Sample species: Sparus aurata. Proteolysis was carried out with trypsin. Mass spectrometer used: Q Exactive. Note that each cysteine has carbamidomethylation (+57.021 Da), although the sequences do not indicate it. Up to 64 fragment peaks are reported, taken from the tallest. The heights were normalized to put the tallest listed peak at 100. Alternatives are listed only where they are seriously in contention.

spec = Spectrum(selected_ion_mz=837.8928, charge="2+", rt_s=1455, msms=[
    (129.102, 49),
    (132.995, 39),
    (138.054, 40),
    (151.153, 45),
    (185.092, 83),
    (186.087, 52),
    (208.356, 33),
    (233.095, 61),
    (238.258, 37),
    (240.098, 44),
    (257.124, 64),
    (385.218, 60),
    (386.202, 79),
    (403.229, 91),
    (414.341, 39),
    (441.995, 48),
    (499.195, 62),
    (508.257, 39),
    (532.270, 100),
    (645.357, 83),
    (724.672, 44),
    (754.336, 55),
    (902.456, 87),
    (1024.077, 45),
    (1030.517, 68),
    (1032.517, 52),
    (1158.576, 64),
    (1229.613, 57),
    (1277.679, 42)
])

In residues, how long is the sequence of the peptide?
It has 14 residues.

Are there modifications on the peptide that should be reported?
None to report.

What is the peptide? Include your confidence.
EMANAQQEQIEQQK [0.99]

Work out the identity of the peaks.
129.102: y1-H2O, 186.087: int(AN), 233.095: a2, 257.124: int(QQ), 385.218: y3-H2O, 386.202: y3-NH3, 403.229: y3, 499.195: b5-H2O, 532.270: y4, 645.357: y5, 902.456: y7, 1030.517: y8, 1158.576: y9, 1229.613: y10